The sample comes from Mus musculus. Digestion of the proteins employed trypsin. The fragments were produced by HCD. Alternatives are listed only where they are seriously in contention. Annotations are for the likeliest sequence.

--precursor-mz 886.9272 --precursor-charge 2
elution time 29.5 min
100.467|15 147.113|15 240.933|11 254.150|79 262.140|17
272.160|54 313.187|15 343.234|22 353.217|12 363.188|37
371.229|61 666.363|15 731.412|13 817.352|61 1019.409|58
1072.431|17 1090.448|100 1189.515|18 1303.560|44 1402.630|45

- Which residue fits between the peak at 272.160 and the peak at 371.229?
  Observed difference: 99.069. Matching residue: valine (V). Residue mass: 99.068.

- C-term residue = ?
  K, that is, lysine.

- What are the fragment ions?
  147.113 -> y1 +K | 262.140 -> y2 +D | 363.188 -> y3 +T | 666.363 -> y5 +RF | 817.352 -> y6 +C(+47.98) | 1019.409 -> y8 +SD | 1090.448 -> y9 +A | 1189.515 -> y10 +V | 1303.560 -> y11 +N | 1402.630 -> y12 +V | 272.160 -> b3 +ASL | 371.229 -> b4 +V | 1072.431 -> y9-18 | 254.150 -> b3-18 | 353.217 -> b4-18 | 343.234 -> a4 | 313.187 -> internal-VVN

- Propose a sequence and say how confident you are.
  ASLVVNVASDC(+47.98)RFTDK
Match confidence: 0.85
Runners-up: something else (confidence 0.15)

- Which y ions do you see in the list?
  y1, y2, y3, y5, y6, y8, y9, y10, y11 and y12.